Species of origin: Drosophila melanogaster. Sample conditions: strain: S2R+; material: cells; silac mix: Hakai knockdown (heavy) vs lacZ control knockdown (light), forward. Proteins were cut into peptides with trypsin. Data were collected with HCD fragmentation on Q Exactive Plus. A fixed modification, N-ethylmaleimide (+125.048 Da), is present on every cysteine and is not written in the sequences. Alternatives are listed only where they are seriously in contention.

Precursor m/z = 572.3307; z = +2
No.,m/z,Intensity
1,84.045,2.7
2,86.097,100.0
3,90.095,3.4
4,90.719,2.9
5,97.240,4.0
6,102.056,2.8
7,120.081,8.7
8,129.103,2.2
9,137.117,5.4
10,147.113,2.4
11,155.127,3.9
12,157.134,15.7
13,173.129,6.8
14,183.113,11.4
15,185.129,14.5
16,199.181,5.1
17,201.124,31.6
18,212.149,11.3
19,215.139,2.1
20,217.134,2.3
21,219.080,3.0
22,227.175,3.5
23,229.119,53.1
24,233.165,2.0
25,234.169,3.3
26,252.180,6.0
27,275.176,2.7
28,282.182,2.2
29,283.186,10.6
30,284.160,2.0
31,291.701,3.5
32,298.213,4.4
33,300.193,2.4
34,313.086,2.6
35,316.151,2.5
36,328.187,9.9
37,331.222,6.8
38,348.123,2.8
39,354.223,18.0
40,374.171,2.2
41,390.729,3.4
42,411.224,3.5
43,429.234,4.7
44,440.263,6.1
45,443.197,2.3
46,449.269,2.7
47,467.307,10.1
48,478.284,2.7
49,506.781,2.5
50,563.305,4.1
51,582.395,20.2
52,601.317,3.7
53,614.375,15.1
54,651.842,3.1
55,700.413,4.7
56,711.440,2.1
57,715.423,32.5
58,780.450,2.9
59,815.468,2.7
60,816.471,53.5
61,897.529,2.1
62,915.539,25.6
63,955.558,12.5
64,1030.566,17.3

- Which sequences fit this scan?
  LDVTTFIAAGK(+8) (99%)

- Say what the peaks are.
  immonium L/I = 86.097 | immonium F = 120.081 | y_1-H2O = 137.117 | y_1 = 155.127 | IA-CO internal = 157.134 | IA internal = 185.129 | a_2 = 201.124 | y_2 = 212.149 | b_2 = 229.119 | y_3 = 283.186 | a_3 = 300.193 | DVT internal = 316.151 | b_3 = 328.187 | y_4 = 354.223 | b_4-H2O = 411.224 | b_4 = 429.234 | y_9-H2O²⁺ = 449.269 | y_5 = 467.307 | y_10-H2O²⁺ = 506.781 | y_6 = 614.375 | y_7 = 715.423 | y_8 = 816.471 | y_9-H2O = 897.529 | y_9 = 915.539 | y_10 = 1030.566